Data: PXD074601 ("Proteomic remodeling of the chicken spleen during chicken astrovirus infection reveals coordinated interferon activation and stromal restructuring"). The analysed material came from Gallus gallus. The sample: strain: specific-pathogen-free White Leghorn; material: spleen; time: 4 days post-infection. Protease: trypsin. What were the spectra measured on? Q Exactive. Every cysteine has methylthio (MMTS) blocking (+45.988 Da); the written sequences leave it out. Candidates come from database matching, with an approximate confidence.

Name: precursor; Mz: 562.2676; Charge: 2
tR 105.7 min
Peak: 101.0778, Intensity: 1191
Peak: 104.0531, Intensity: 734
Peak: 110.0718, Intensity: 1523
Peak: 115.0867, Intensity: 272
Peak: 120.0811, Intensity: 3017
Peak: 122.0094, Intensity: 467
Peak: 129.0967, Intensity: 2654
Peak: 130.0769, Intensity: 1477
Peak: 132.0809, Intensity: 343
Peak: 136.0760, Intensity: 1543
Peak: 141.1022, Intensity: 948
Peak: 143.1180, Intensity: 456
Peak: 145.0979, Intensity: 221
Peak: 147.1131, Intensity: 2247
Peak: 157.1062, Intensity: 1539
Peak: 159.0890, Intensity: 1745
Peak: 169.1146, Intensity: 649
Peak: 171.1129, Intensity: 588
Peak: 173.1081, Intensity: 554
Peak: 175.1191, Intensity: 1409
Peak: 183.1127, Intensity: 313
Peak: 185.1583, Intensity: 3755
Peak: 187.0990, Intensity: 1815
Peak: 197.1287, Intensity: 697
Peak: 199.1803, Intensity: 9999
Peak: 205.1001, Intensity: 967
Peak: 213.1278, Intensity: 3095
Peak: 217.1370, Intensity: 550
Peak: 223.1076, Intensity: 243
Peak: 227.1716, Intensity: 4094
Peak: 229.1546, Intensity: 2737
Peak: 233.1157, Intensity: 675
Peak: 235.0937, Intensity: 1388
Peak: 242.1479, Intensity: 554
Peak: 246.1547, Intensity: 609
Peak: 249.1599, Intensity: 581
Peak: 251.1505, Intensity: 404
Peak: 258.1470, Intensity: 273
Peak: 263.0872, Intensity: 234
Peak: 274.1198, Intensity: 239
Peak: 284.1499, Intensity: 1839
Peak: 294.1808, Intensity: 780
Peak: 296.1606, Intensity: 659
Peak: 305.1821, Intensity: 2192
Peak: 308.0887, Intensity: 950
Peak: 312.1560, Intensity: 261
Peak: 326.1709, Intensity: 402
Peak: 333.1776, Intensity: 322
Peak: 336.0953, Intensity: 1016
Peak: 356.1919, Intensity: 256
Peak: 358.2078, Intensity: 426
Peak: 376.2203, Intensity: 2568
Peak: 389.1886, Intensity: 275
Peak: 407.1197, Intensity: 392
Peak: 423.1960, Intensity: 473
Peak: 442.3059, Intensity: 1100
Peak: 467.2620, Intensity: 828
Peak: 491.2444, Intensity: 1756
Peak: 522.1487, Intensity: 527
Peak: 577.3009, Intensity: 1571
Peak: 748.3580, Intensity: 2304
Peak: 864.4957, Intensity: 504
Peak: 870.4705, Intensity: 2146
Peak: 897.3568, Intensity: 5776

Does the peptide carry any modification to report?
No, nothing to report.

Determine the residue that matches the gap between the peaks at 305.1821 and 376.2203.
The gap amounts to 71.0382; the matching residue is alanine (A) at residue mass 71.0371.

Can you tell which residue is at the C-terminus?
Residue: lysine (K).

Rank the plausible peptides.
LLCWADAGTK
Reliability: confident
Close rivals: n/a

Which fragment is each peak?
{"a2+": 199.1803, "y8+": 897.3568, "b2+": 227.1716, "y4+": 376.2203, "y7+": 748.3580, "y1+": 147.1131, "y3+": 305.1821, "y5+": 491.2444, "immonium W": 159.0890, "int. CWAD": 522.1487, "y4-H2O+": 358.2078, "int. CWA": 407.1197}

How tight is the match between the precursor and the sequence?
Computed m/z 562.2674, giving +0.4 ppm error.